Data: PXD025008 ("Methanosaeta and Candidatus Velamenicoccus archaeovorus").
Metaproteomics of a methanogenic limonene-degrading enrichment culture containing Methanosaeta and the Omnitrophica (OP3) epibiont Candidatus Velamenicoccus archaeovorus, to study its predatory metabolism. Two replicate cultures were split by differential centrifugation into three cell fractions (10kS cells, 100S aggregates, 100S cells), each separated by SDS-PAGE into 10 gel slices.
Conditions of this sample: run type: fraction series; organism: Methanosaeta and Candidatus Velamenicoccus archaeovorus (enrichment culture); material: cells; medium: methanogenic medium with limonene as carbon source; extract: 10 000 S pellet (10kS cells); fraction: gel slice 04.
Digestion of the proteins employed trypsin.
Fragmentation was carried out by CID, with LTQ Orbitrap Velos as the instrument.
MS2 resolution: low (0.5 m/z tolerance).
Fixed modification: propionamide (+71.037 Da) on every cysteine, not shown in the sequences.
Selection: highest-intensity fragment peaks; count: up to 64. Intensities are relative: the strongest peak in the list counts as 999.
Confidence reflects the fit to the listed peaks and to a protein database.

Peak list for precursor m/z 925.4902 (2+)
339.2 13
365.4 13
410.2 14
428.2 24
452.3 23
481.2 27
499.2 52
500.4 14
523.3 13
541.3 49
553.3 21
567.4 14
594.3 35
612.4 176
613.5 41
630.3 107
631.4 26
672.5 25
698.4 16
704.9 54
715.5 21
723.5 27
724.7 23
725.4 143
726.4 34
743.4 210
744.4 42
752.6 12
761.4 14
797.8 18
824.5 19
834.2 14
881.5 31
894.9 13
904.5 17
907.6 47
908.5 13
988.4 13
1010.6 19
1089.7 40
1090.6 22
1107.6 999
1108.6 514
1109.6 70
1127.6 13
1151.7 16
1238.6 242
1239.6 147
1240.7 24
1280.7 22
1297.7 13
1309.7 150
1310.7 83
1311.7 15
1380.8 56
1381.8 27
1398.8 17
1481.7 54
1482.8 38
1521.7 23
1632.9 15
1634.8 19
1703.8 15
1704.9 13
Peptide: IAAITAAMPEGTGLTSFAK
Estimated confidence: 99%
Mods: none | Chemical formula: C82H136N20O26S | Explained intensity: 76% | Neutral mass: 1848.966 Da | Order not shown by the fragments: I1-I4, T5-A6, P9-E10, G13-L14, T15-F17, A18-K19
What each peak is:
y5 553.3
y7 723.5
y8 824.5
y9 881.5
y11 1107.6
y12 1238.6
y13 1309.7
y15 1481.7
b6 541.3
b7 612.4
b8 743.4
b12 1127.6
b14 1297.7
b17 1632.9
y11-H2O 1089.7
b6-H2O 523.3
b7-H2O 594.3
b8-H2O 725.4
b14-NH3 1280.7
a8 715.5
b7 isotope 613.5
b8 isotope 744.4
y11 isotope 1108.6
y12 isotope 1239.6
y13 isotope 1310.7
y15 isotope 1482.8